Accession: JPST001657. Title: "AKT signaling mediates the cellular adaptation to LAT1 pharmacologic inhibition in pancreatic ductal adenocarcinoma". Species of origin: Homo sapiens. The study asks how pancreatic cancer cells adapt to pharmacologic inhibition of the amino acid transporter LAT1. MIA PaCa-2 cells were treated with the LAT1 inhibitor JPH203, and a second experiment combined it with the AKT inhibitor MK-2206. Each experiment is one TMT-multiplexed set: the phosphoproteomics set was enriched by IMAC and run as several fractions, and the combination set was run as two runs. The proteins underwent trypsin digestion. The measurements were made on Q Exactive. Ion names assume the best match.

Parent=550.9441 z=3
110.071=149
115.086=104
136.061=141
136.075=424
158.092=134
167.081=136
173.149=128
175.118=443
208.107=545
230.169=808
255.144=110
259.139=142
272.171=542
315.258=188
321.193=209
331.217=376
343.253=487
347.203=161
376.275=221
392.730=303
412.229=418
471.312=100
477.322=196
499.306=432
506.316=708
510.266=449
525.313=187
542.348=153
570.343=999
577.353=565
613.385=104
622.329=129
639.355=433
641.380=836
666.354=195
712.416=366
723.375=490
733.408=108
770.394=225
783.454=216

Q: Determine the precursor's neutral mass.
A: Evaluating 3 × (m/z − 1.00728) gives 1649.810 Da.

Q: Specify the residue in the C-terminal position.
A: R, arginine.

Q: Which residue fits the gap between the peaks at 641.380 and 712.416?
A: That is a gap of 71.036, so it matches alanine (A) (residue mass 71.037).

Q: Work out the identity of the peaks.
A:
* 570.343 = b4
* 641.380 = b5
* 230.169 = intact tag
* 272.171 = y2
* 175.118 = y1
* 639.355 = y6-H3PO4
* 499.306 = b3
* 412.229 = y4-H3PO4
* 331.217 = b1
* 712.416 = b6
* 770.394 = y7-H3PO4
* 783.454 = b7
* 525.313 = y5-H3PO4
* 542.348 = a4
* 158.092 = y1-NH3
* 255.144 = y2-NH3
* 613.385 = a5
* 471.312 = a3

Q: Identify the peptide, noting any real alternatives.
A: (tmt)-TPAAAAAMNLAS(ph)PR
Match confidence: confident, 99%
Also possible: none

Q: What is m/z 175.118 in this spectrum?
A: The peak at m/z 175.118 is the ion y1, which here means the last residue (R), charge 1+.